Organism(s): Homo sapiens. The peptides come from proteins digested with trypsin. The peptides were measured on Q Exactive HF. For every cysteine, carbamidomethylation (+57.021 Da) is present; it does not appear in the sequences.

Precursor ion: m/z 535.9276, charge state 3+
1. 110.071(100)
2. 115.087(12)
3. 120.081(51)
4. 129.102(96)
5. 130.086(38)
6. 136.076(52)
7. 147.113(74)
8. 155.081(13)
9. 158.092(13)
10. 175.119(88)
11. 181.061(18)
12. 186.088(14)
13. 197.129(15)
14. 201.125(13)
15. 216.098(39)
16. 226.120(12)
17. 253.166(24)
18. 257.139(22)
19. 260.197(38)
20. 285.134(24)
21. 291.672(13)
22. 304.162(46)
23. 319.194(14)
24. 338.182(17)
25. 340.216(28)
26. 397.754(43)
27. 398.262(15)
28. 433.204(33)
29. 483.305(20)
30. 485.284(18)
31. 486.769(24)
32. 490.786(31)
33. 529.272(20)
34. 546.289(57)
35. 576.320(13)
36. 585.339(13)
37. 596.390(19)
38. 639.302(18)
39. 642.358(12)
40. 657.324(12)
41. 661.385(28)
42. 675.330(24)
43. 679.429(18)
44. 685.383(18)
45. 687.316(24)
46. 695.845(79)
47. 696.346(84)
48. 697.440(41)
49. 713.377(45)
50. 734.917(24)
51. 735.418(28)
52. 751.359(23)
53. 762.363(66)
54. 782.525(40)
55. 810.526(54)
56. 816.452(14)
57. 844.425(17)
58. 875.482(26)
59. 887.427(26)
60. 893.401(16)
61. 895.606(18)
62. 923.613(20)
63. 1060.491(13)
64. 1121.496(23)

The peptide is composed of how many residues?
A total of 13 residues.

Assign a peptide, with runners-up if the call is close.
SQLRPMMSELEER [99%]

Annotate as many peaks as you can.
158.09 -> y1-NH3 | 175.12 -> y1 | 216.10 -> b2 | 291.67 -> b5++ | 304.16 -> y2 | 433.20 -> y3 | 485.28 -> b4 | 546.29 -> y4 | 639.30 -> y10++ | 657.32 -> y5-H2O | 675.33 -> y5 | 685.38 -> a6 | 695.85 -> y11++ | 696.35 -> b6-NH3 | 713.38 -> b6 | 751.36 -> y12-NH3++ | 762.36 -> y6 | 893.40 -> y7 | 1060.49 -> b9 | 1121.50 -> y9

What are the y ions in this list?
y1, y2, y3, y4, y5, y6, y7, y9, y10 and y11.

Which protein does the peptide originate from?
Laminin subunit gamma-2 (LAMC2, Q13753), residues 1136 to 1148.

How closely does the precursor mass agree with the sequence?
Computed m/z 535.9290, giving -2.5 ppm error.

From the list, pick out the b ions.
b2, b4, b5, b6 and b9.